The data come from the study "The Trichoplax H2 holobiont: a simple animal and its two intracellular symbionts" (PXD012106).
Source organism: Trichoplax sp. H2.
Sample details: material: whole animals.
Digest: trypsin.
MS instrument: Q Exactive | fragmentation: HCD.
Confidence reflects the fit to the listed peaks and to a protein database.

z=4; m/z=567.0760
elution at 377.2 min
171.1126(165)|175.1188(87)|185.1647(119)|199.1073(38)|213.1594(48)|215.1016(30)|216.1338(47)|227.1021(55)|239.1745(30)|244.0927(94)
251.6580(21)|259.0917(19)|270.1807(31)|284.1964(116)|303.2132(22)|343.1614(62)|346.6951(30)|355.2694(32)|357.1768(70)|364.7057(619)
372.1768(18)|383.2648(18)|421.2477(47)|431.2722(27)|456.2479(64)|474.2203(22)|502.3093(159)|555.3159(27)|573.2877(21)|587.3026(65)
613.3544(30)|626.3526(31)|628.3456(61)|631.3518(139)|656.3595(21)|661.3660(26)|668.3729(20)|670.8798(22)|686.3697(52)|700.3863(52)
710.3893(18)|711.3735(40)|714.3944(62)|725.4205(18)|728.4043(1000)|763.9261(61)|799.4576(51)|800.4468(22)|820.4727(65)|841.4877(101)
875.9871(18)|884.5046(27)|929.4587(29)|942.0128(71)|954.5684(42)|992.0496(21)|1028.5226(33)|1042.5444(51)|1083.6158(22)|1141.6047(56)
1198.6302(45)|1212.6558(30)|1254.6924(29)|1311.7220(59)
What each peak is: 175.1188 (y1 +R); 303.2132 (y2 +K); 431.2722 (y3 +Q); 502.3093 (y4 +A); 251.6580 (y4²⁺); 631.3518 (y5 +E); 728.4043 (y6 +P); 364.7057 (y6²⁺); 841.4877 (y7 +L); 421.2477 (y7²⁺); 954.5684 (y8 +L); 1083.6158 (y9 +E); 1212.6558 (y10 +E); 670.8798 (y11²⁺ +K); 714.3944 (y12²⁺ +S); 763.9261 (y13²⁺ +V); 820.4727 (y14²⁺ +L); 884.5046 (y15²⁺ +Q); 942.0128 (y16²⁺ +D); 628.3456 (y16³⁺); 661.3660 (y17³⁺ +V); 171.1126 (b2 +LG); 284.1964 (b3 +L); 383.2648 (b4 +V); 626.3526 (b6 +DQ); 1311.7220 (b12); 656.3595 (b12²⁺); 710.3893 (y6-H2O); 711.3735 (y6-NH3); 875.9871 (y15-NH3²⁺); 355.2694 (a4); 185.1647 (internal LV-CO); 199.1073 (internal PE-CO); 213.1594 (internal LV); 215.1016 (internal VD); 216.1338 (internal SK); 227.1021 (internal PE); 244.0927 (internal DQ); 259.0917 (internal EE); 270.1807 (internal GLV); 343.1614 (internal VDQ); 357.1768 (internal DQL); 372.1768 (internal EEL); 456.2479 (internal LVDQ); 474.2203 (internal SKEE)
Leading candidate: LGLVDQLVSKEELLPEAQKR, probability 0.99
Mods: none | Intensity explained: 85% | Source protein: Enoyl-CoA delta isomerase 1, mitochondrial (TRIADDRAFT_60851, B3S9B9) | Residues: 181-200